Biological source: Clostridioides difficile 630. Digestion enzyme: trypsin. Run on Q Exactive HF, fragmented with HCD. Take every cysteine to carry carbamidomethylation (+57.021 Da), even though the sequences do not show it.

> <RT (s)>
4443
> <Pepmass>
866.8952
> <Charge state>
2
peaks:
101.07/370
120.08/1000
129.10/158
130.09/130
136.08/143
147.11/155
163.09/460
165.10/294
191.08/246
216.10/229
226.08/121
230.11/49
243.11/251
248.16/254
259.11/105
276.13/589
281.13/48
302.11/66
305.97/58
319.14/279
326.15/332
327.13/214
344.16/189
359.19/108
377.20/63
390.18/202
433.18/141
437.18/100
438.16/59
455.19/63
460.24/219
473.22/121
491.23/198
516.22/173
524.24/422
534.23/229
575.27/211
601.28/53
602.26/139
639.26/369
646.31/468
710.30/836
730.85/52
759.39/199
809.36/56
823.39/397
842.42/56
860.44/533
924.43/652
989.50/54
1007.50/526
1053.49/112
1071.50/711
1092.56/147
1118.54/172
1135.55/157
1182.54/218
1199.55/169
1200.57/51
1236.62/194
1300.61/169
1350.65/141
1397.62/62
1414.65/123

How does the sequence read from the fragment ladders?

Neutral precursor mass: 1731.776 Da, from m/z 866.8952 at charge 2+.

y series, reading in from the C-terminus, initial value water plus a proton (19.018):
y1 147.11: +128.09 = K
y2 248.16: +101.05 = T
y3 377.20: +129.04 = E
y4 524.24: +147.04 = M(+15.99)
y5 639.26: +115.02 = D
y6 710.30: +71.04 = A
y7 823.39: +113.09 = L/I
y8 924.43: +101.04 = T
y9 1071.50: +147.07 = F
y10 1199.55: +128.05 = Q
y11 1300.61: +101.06 = T
y12 1414.65: +114.04 = N
Whole peptide (MH+) minus the last y ion: 318.13 = a gap of unknown composition

b ions in order from the N-terminus, measured from a proton (1.007):
b1 191.08: +190.07 = F with the terminal +43.01
b2 319.14: +128.06 = Q
b3 433.18: +114.04 = N
b4 534.23: +101.05 = T
b6 809.36: +275.13 = possibly F + Q, or K + M(+15.99)

Matched peptide: [+43.0058]-FQNTQFTIADM[+15.9949]ETK. Calculated mass: 1731.777 Da. The steps do not tell L from I, so the letters chosen there are not shown by the ladders.

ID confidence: fairly high, 85%
Peak annotations: Q immonium = 101.07, F immonium = 120.08, y1-H2O = 129.10, y1-NH3 = 130.09, y1 = 147.11, a1 = 163.09, b1 = 191.08, int. NT = 216.10, int. TQ = 230.11, int. QN = 243.11, y2 = 248.16, int. QF = 276.13, b2-NH3 = 302.11, b2 = 319.14, int. QNT-H2O = 326.15, int. QNT = 344.16, y3-H2O = 359.19, y3 = 377.20, b3 = 433.18, y4-CH4SO = 460.24, int. NTQF = 491.23, b4-H2O = 516.22, y4 = 524.24, b4 = 534.23, y5-CH4SO = 575.27, y5 = 639.26, y6-CH4SO = 646.31, y6 = 710.30, y7-CH4SO = 759.39, b6 = 809.36, y7 = 823.39, y8-CH4SO = 860.44, y8 = 924.43, y9-CH4SO = 1007.50, y9-H2O = 1053.49, y9 = 1071.50, y10-NH3 = 1182.54, y10 = 1199.55, y11-CH4SO = 1236.62, y11 = 1300.61, y12-CH4SO = 1350.65, y12-NH3 = 1397.62, y12 = 1414.65